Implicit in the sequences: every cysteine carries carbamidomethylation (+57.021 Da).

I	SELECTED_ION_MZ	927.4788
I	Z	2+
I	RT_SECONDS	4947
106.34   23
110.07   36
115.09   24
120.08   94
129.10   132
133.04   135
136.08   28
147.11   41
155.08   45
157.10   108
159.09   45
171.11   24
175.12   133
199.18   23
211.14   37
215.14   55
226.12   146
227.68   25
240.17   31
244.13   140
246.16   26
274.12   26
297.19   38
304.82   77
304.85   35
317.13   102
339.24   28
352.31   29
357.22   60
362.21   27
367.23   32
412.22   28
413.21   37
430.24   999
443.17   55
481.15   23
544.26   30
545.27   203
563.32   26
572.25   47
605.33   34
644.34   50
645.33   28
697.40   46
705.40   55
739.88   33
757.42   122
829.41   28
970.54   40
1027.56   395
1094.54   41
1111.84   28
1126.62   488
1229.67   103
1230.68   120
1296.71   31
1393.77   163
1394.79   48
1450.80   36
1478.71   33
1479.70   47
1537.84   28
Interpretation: [Carbamyl]-LCSGPGIVGNVLVDPSAR
Estimated confidence: high, 99%
Modifications: carbamylation on the N-terminus
Formula: C78H132N24O26S
Monoisotopic mass: 1852.9465 Da
Bonds covered: 13 of 17
Protein match: Mannose-1-phosphate guanylyltransferase catalytic subunit beta (GMPPB, Q9Y5P6)
Protein positions: 244-261
Protein's organism: Homo sapiens
Measured neutral mass: 1852.943 Da
Residues whose order the peaks leave open: P5-I7, N10-V11, P15-S16
Identified fragments:
430.24 y4
1126.62 y11
1027.56 y10
545.27 y5
1393.77 y14
133.04 immonium C(cam)
175.12 y1
129.10 a1
757.42 y7
157.10 b1
317.13 b2
443.17 b4-H2O
644.34 y6
697.40 y14++
155.08 int GP
970.54 y9
413.21 y4-NH3
1450.80 y15
367.23 int PGIV
1537.84 y16
246.16 y2
171.11 int GI

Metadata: Organism: Homo sapiens. Recorded for this sample: material: liver tissue; method: LC-MS/MS, Q Exactive HF. Protease used: trypsin. Ion dissociation was performed by HCD.